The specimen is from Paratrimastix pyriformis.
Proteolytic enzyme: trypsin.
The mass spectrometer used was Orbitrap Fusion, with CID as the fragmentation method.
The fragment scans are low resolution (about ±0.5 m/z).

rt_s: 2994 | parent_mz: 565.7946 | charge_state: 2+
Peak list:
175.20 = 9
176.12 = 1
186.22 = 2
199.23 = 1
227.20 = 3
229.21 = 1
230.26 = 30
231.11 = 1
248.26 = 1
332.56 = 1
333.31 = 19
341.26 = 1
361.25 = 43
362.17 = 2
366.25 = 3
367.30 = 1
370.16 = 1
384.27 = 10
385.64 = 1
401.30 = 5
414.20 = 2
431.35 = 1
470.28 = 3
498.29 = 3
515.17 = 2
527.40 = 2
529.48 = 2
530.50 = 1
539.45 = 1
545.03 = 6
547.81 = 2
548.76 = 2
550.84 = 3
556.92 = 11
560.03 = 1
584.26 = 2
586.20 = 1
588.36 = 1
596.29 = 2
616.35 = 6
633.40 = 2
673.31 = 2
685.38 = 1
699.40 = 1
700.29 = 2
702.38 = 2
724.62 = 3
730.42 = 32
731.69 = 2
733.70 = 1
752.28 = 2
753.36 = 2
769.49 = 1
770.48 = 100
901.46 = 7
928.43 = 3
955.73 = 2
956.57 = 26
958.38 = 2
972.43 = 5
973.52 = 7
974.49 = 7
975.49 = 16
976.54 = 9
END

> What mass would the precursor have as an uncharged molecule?
M = (m/z − 1.00728) × 2 = 1129.575 Da.

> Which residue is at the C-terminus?
Arginine (R)

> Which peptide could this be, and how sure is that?
(+229.16)-MPSANPER
ID confidence: firm, 99%
Other contenders: nothing close

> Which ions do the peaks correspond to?
y7 at 770.48; b1 at 361.25; b5 at 730.42; b7 at 956.57; a1 at 333.31; prec-H2O^2 at 556.92; y3-NH3 at 384.27; y1 at 175.20; b4 at 616.35; y3 at 401.30; y4-NH3 at 498.29; a5 at 702.38; b1 isotope at 362.17

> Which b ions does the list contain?
b1, b4, b5 and b7.

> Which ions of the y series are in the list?
y1, y3 and y7.

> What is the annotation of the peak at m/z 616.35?
m/z 616.35: b4, the first 4 residues (MPSA), charge 1+.

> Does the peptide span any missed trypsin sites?
There are none.